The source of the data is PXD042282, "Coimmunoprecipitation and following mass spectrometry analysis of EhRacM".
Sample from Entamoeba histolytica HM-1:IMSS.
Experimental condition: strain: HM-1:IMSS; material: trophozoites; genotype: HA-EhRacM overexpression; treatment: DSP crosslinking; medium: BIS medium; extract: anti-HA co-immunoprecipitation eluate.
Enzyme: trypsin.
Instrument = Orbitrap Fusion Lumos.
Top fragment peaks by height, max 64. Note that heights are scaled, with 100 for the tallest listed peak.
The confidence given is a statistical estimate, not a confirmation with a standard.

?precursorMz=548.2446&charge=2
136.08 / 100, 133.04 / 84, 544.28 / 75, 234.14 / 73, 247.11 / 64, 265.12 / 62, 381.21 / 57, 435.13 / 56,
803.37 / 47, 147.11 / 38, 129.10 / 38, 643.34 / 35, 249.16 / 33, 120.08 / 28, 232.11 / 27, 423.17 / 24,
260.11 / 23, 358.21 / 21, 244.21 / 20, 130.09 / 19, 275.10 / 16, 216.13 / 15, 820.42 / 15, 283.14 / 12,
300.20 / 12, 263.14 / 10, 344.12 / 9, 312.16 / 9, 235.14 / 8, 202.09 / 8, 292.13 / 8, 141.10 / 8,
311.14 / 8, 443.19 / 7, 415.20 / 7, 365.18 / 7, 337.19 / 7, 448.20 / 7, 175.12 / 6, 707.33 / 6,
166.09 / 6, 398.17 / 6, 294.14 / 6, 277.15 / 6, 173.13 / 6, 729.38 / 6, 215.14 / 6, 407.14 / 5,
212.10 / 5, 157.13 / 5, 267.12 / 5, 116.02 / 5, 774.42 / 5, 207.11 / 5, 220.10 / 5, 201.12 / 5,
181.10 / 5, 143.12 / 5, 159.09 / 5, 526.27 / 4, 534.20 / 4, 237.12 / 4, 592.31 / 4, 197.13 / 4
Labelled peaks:
ion	m/z
immonium Y	136.08
immonium C(cam)	133.04
y4	544.28
y2	234.14
a2	265.12
y3	381.21
b3-H2O	435.13
y6	803.37
y1	147.11
y1-H2O	129.10
y5	643.34
immonium F	120.08
int. C[Carbamidomethyl]V-CO	232.11
int. YC[Carbamidomethyl]V	423.17
int. C[Carbamidomethyl]V	260.11
y1-NH3	130.09
b2-H2O	275.10
y2-H2O	216.13
int. YF-CO	283.14
int. VY	263.14
int. VY-CO	235.14
int. YF	311.14
int. YFS	398.17
y4-H2O	526.27
b4-H2O	534.20
Proposed peptides:
  EYC[Carbamidomethyl]VYFSK: confident
Formula: C51H70N10O15S
Calculated monoisotopic mass: 1094.4743 Da
Explained intensity: 71%
Bond coverage: 6 of 7
From protein: Eukaryotic translation elongation factor 1 gamma, putative (EHI_119540, C4M7Y2)
Position in protein: 43-50
Protein's organism: Entamoeba histolytica
Likely also present: YIIDYAPNK [z=2] - b2 277.15, y3 358.21, y5 592.31, y6 707.33, y7 820.42